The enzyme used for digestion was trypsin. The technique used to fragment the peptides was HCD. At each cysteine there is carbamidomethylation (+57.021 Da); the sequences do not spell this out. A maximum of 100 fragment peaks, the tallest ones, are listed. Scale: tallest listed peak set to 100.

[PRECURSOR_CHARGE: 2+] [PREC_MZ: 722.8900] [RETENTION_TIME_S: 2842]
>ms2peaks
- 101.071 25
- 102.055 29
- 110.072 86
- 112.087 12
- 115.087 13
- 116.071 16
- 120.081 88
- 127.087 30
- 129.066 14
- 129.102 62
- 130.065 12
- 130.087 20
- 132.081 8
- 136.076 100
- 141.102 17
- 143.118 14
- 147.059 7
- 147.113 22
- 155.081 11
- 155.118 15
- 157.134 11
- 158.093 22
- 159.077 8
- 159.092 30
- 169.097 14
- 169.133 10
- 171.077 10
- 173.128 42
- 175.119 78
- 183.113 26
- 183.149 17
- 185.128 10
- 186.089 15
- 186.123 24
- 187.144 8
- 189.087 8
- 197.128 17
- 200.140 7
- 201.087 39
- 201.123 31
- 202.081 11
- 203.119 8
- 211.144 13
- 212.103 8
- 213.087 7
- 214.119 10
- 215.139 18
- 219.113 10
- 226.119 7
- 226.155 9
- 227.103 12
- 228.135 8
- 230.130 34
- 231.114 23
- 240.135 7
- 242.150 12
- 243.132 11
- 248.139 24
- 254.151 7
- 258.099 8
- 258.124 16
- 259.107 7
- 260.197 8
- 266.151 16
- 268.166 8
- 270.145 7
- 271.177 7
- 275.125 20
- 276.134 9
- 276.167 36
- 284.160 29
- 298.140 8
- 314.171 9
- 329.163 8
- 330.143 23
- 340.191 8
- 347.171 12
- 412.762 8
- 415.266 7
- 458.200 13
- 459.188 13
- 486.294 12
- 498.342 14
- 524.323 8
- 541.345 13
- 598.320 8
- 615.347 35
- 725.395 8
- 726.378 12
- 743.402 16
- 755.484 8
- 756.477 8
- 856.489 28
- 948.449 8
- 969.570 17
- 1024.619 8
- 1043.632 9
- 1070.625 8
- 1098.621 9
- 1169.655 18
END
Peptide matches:
- QFAELIQPIETR (prob. 0.99)
Modified residues: none
Formula: C65H105N17O20
Theoretical neutral mass: 1443.7722 Da
Mass error: -4.7 ppm
Share of listed intensity explained: 32%
Bonds covered: 8 of 11
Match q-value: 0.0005
Measured neutral mass: 1443.765 Da
Residues the ladder does not order: Q1-F2, P8-E10
Interpreted peaks:
175.119,y1
276.167,y2
615.347,y5
743.402,y6
856.489,y7
969.570,y8
1098.621,y9
1169.655,y10
276.134,b2
347.171,b3
158.093,y1-NH3
598.320,y5-NH3
725.395,y6-H2O
726.378,y6-NH3
258.124,b2-H2O
259.107,b2-NH3
329.163,b3-H2O
330.143,b3-NH3
458.200,b4-H2O
459.188,b4-NH3
101.071,a1
248.139,a2
314.171,AEL internal
102.055,imm(E)
112.087,imm(R-NH3)
120.081,imm(F)